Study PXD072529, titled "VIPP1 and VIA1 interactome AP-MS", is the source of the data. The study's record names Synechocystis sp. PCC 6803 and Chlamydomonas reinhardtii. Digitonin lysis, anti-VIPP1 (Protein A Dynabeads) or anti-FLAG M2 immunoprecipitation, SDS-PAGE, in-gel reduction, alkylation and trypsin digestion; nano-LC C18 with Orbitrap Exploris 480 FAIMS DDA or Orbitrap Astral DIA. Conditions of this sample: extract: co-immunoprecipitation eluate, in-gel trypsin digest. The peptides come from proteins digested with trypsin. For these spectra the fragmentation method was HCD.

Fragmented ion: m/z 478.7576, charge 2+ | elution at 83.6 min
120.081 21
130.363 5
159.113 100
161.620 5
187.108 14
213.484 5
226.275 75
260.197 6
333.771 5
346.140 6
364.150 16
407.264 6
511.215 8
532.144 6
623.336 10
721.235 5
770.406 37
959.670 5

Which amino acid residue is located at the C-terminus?
K, lysine.

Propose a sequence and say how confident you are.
{"SVFSEFIK": "very strong"}

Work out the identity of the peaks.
[(120.081, "immonium F"), (159.113, "a2"), (187.108, "b2"), (260.197, "y2"), (346.140, "int FSE-H2O"), (364.150, "int FSE"), (407.264, "y3"), (511.215, "int FSEF"), (623.336, "y5"), (770.406, "y6")]

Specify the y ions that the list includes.
y2, y3, y5 and y6.

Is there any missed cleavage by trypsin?
Count: 0.

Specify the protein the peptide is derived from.
magnesium chelatase (CHLRE_07g325500v5, A8I7P5, Chlamydomonas reinhardtii), residues 211 to 218; number of other genes with the same peptide: 1.